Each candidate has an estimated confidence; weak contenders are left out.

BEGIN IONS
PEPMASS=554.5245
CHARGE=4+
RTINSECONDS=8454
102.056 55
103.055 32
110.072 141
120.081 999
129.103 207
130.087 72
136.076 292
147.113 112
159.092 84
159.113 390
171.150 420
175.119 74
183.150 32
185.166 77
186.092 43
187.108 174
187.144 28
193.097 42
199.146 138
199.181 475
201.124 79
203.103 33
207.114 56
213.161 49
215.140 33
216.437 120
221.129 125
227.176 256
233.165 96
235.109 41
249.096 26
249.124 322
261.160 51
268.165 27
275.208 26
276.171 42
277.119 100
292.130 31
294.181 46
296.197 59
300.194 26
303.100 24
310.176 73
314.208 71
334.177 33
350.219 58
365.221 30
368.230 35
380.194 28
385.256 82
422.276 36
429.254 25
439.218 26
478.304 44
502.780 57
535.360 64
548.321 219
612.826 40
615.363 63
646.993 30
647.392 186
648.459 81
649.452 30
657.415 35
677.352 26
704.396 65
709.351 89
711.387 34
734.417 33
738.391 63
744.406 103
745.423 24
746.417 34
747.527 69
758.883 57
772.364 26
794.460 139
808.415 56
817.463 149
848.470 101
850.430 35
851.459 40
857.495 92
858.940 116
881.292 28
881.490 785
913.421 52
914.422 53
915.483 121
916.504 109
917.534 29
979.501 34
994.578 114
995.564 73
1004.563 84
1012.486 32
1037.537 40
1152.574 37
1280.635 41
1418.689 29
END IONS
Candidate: FETEKNNGAGYFLEHLAFK (confidence 0.99)
Molecular formula: C103H147N25O30; Theoretical neutral mass: 2214.0746 Da; Share of listed intensity explained: 30%; Protein: Cytochrome b-c1 complex subunit 1, mitochondrial (UQCRC1, P31930); Measured neutral mass: 2214.069 Da; Stretches of unproven order: F1-E2, T3-A9, G10-Y11
Peak assignments: 102.056 = Imm-E, 110.072 = Imm-H, 120.081 = Imm-F, 129.103 = y1-H2O, 130.087 = y1-NH3, 136.076 = Imm-Y, 147.113 = y1, 249.124 = a2, 276.171 = y2-H2O, 277.119 = b2, 292.130 = int(AGY), 294.181 = y2, 365.221 = y3, 380.194 = int(LEH), 429.254 = y7++, 478.304 = y4, 502.780 = y8++, 612.826 = y10++, 615.363 = y5, 646.993 = y17+++, 744.406 = y6, 857.495 = y7, 1004.563 = y8
Likely interfering peptide: ILSFVYPIR [z=2] - 175.119 = y1, 227.176 = b2, 314.208 = b3, 385.256 = y3, 548.321 = y4, 647.392 = y5, 794.460 = y6, 881.490 = y7, 994.578 = y8

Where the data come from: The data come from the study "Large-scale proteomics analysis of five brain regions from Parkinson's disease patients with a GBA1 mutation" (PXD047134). Species: Homo sapiens. Enzyme: trypsin. Recorded with HCD fragmentation (instrument: Q Exactive HF).